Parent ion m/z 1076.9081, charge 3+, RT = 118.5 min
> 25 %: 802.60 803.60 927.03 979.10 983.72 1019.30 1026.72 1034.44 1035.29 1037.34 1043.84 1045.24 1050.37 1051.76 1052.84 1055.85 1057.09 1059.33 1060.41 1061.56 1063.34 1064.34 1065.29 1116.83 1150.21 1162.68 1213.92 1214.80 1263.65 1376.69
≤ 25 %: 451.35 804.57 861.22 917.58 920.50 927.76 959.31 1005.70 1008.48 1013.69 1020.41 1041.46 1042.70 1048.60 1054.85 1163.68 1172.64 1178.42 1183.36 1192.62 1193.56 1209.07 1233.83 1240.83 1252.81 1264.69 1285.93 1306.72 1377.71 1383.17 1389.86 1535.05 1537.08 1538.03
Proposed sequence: (tmtpro)-AAGGIELFVGGIGPDGHIAFNEPGSSLVSR
Chance of being right: 90%
Alternatives: none found
Chemical formula: C138[13C]7H227N37[15N]2O44
Matched intensity: 28%
Backbone bonds with an ion: 9 of 29
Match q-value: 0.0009
Neutral mass: 3227.702 Da
Stretches of unproven order: A1-E6, L7-V9, G11-I12, G13-H17, N21-E22, P23-R30
Peak assignments: y8 = 802.60; y10 = 1045.24; y11 = 1192.62; y12 = 1263.65; y13 = 1376.69; y18^2 = 920.50; y20^2 = 1005.70; y21^2 = 1034.44; y24^2 = 1213.92; b9 = 1162.68; b12 = 1389.86; b17^2 = 927.03; b18^2 = 983.72; b19^2 = 1019.30; b9 M+1 = 1163.68; y11 M+1 = 1193.56; y12 M+1 = 1264.69; y13 M+1 = 1377.71

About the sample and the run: Organism(s): Homo sapiens. Experimental condition: strain: HEK293T; material: cultured cells; extract: AHA-labelled newly synthesized proteins, streptavidin enrichment. The peptides result from digestion with trypsin. The peptide ions were fragmented by CID; the mass spectrometer was Orbitrap Fusion Lumos. Fragment masses are of low resolution, good to about 0.5 m/z.